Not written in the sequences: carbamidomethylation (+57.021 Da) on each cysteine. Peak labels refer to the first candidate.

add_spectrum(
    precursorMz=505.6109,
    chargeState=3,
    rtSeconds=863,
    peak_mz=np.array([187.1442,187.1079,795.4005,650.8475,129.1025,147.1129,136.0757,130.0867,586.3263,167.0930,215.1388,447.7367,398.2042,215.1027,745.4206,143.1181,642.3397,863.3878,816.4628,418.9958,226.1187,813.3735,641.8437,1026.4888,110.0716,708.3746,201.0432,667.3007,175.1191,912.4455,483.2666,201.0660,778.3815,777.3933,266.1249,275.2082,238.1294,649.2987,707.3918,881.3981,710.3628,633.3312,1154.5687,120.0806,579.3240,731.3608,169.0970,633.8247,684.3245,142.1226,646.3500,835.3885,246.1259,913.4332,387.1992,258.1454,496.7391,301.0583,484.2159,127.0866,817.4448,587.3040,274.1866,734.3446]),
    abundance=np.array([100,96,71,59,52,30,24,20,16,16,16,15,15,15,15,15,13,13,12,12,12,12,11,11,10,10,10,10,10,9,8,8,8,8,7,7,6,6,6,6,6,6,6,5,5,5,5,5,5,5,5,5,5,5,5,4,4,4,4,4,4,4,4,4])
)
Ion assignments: y1 (147.1129); y2 (275.2082); y7 (817.4448); y10++ (586.3263); y11++ (650.8475); y12++ (707.3918); b2 (215.1388); y1-H2O (129.1025); y1-NH3 (130.0867); y11-H2O++ (641.8437); y11-NH3++ (642.3397); a2 (187.1442); internal ETR (387.1992)
Hits:
* TIETRPEAEVNKK (prob. 99%)
Matched intensity: 37%
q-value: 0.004
Measured neutral mass: 1513.811 Da

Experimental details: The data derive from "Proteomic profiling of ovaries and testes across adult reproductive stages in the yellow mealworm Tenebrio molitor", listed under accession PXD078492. Biological source: Tenebrio molitor. Sample conditions: material: ovary; time: 1 days post-eclosion. Enzymatic digestion was performed using trypsin. Instrument and fragmentation method: Q Exactive HF, HCD.